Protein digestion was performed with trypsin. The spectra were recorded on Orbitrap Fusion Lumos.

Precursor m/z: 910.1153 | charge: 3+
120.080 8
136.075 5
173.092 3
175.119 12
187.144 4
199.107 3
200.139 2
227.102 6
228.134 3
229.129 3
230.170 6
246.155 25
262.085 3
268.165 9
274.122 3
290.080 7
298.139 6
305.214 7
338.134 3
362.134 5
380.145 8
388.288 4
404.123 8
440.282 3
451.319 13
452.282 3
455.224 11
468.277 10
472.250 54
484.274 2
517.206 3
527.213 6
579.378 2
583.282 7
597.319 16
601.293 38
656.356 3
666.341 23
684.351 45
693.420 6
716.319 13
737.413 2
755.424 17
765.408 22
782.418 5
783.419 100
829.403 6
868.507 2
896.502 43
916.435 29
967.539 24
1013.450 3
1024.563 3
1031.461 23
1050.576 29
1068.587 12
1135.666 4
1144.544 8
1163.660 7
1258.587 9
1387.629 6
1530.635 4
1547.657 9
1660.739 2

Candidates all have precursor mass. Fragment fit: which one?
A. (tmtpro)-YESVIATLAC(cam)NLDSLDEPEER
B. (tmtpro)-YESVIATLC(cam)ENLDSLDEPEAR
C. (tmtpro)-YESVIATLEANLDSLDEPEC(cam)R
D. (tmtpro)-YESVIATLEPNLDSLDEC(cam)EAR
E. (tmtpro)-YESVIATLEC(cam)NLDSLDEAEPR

Option: B; peptide: (tmtpro)-YESVIATLC(cam)ENLDSLDEPEAR. Matched b and y ions stand at 10 for A, 20 for B, 10 for C, 11 for D and 18 for E.

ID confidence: 0.99
Fragment annotation: 783.419 b4 | 472.250 y4 | 684.351 b3 | 896.502 b5 | 601.293 y5 | 916.435 y8 | 1050.576 b7-H2O | 246.155 y2 | 967.539 b6 | 1031.461 y9 | 666.341 b3-H2O | 765.408 b4-H2O | 755.424 a4 | 597.319 b2 | 716.319 y6 | 1068.587 b7 | 175.119 y1 | 455.224 y4-NH3 | 468.277 b1 | 1547.657 y13 | 1258.587 y11 | 1144.544 y10 | 404.123 int(C(cam)EN) | 305.214 cleaved tag | 1163.660 b8-H2O | 290.080 int(C(cam)E) | 583.282 y5-H2O | 829.403 y7 | 1387.629 y12 | 227.102 int(EP) | 298.139 int(PEA) | 136.075 imm. Y | 1530.635 y13-NH3 | 656.356 a3 | 274.122 int(LC(cam)) | 199.107 int(EP-CO) | 517.206 int(LC(cam)EN) | 440.282 a1 | 1013.450 y9-H2O | 173.092 int(AT) | 262.085 int(C(cam)E-CO) | 229.129 y2-NH3 | 228.134 int(NL) | 200.139 int(NL-CO) | 868.507 a5 | 1660.739 y14